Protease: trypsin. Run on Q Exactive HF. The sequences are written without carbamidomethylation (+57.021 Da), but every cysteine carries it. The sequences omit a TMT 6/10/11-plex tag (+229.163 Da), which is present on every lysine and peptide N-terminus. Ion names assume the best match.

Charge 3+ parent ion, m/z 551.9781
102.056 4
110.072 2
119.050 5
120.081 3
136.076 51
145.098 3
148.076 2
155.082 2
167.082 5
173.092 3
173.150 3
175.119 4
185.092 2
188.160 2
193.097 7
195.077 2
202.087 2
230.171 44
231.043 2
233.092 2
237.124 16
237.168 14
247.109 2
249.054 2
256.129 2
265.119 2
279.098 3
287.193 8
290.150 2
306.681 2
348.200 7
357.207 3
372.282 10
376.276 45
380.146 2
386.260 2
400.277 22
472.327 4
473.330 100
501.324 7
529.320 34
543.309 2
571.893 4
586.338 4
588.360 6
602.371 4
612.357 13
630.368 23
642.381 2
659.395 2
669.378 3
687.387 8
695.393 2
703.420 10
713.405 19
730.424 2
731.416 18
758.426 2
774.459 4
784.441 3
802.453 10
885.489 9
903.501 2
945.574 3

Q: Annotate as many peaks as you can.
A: 376.276 -> y1+, 473.330 -> y2+, 237.168 -> y2++, 588.360 -> y3+, 287.193 -> b1+, 400.277 -> b2+, 529.320 -> b3+, 630.368 -> b4+, 731.416 -> b5+, 802.453 -> b6+, 903.501 -> b7+, 612.357 -> b4-H2O+, 713.405 -> b5-H2O+, 784.441 -> b6-H2O+, 885.489 -> b7-H2O+, 372.282 -> a2+, 501.324 -> a3+, 602.371 -> a4+, 703.420 -> a5+, 774.459 -> a6+, 145.098 -> internal-TA-CO, 155.082 -> internal-TA-H2O, 173.092 -> internal-TA, 237.124 -> internal-TY-CO, 247.109 -> internal-TY-H2O, 265.119 -> internal-TY, 279.098 -> internal-YD, 380.146 -> internal-TYD, 102.056 -> imm E, 136.076 -> imm Y, 230.171 -> cleaved tag

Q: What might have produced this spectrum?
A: GLETTATYDPK (99%)